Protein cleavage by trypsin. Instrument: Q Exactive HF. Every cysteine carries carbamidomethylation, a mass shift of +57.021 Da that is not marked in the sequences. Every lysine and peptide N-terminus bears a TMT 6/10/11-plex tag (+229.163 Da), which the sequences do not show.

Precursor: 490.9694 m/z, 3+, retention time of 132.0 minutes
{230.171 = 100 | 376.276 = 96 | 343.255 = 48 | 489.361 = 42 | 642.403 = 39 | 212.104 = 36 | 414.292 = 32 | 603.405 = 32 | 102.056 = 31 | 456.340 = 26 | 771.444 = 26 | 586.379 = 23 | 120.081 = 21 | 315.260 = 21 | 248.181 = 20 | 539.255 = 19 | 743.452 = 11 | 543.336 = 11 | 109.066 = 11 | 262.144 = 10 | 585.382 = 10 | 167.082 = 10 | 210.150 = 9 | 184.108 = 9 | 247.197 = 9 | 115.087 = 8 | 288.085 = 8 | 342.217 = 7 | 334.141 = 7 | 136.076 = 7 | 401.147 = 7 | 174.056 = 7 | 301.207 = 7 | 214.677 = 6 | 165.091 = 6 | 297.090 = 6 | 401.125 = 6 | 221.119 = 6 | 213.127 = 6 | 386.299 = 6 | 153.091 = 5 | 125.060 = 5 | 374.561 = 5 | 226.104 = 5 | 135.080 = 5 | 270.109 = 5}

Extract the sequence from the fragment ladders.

The precursor, m/z 490.9694 with charge state 3+, has neutral mass 1469.886 Da.

The y series goes from the C-terminus, and its starting value is water plus a proton (19.018):
y1 376.276: +357.258 = K(+229.16)
y2 489.361: +113.085 = L/I
y3 603.405: +114.044 = N
Difference between MH+ and the last y ion: 867.49 = a gap, not read here

b series, N-terminal residue first, counted from a proton (1.007):
b1 343.255: +342.248 = L/I with the terminal +229.16
b2 456.340: +113.085 = L/I
b3 585.382: +129.042 = E
b4 642.403: +57.021 = G
b5 771.444: +129.041 = E

Joining the ladders at b 771.444 and y 603.405: 97.05 = P

For the matched peptide, IIEGEPNLK, the calculated mass is 1469.886 Da. Note that the steps do not separate L from I.

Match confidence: secure
Peak assignments: Imm-E = 102.056; int PN-CO = 184.108; int PN = 212.104; cleaved tag = 230.171; a1 = 315.260; y4-NH3^2 = 342.217; b1 = 343.255; y1 = 376.276; b2 = 456.340; y2 = 489.361; b3 = 585.382; y3-NH3 = 586.379; y3 = 603.405; b4 = 642.403; a5 = 743.452; b5 = 771.444